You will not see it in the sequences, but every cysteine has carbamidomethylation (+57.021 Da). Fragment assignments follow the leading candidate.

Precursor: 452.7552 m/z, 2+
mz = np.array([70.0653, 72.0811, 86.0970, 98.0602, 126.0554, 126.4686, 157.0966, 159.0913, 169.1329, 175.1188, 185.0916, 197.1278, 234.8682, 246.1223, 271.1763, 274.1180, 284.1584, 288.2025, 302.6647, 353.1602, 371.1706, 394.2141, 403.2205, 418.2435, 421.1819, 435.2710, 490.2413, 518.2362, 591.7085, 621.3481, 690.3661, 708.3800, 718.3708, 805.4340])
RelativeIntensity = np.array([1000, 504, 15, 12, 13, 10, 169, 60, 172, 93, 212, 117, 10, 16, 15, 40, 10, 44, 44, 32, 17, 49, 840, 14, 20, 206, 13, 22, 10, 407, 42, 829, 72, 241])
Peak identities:
mz,ion
70.07,imm P
403.22,y6++
708.38,y5
72.08,imm V
621.35,y4
805.43,y6
185.09,internal PS
435.27,y3
169.13,a2
157.10,internal PS-CO
197.13,b2
175.12,y1
159.09,imm W
394.21,y6-H2O++
288.20,y2
302.66,y4-NH3++
690.37,y5-H2O
274.12,internal SW
353.16,internal PSW-H2O
518.24,internal PSWF
371.17,internal PSW
246.12,internal SW-CO
86.10,imm L/I
271.18,y2-NH3
418.24,y3-NH3
284.16,b3
Peptide candidates:
  VPSWFIR, 0.99
Modified residues: none; Elemental formula: C45H65N11O9; Mass error: -0.9 ppm; Matched intensity: 97%; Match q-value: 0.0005; From protein: Isoleucine--tRNA ligase, cytoplasmic (SMACR_07812, A0A8S8ZH26); Position in protein: 408-414; Precursor neutral mass: 903.496 Da

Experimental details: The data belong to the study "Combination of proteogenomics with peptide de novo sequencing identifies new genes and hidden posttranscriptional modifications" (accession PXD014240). The specimen is from Sordaria macrospora. Experimental condition: strain: R19027 (wild type); genotype: wild type; genome: PRJNA391581; material: mycelium; time: 7 days; medium: BMM liquid medium; method: trypsin digestion, pH 8. Protein cleavage by trypsin.